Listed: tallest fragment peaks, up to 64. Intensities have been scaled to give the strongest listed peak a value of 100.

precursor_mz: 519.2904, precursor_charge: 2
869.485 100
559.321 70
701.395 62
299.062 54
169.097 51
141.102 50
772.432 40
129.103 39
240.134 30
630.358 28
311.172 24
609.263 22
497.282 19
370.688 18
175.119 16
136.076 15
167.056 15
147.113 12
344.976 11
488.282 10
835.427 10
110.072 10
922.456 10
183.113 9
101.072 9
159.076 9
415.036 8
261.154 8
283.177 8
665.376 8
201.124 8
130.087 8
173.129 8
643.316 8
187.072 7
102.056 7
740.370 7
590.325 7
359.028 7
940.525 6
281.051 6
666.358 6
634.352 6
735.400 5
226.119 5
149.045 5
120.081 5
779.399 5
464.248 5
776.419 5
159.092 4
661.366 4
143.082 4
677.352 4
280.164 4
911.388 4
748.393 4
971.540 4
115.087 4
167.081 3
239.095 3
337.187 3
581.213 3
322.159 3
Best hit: PAPAAAPVTSR (0.99)
Chemical formula: C45H76N14O14; Calculated monoisotopic mass: 1036.5665 Da; Share of listed intensity explained: 54%; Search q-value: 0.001; Stretches of unproven order: P7-S10
Fragment ions: 175.12 [y1] | 559.32 [y5] | 280.16 [y5(2+)] | 630.36 [y6] | 701.40 [y7] | 772.43 [y8] | 869.49 [y9] | 940.53 [y10] | 169.10 [b2] | 337.19 [b4] | 141.10 [a2] | 115.09 [internal-AA-CO] | 143.08 [internal-AA] | 173.13 [internal-VT-CO] | 183.11 [internal-VT-H2O] | 201.12 [internal-VT] | 240.13 [internal-APA] | 311.17 [internal-APAA]

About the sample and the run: Species sampled: Trypanosoma brucei. Sample details: material: cells; time: bloodstream form. Cleavage enzyme: trypsin. These spectra were measured on Q Exactive. Fragment m/z values are singly charged equivalents where a charge could be assigned, and as recorded otherwise.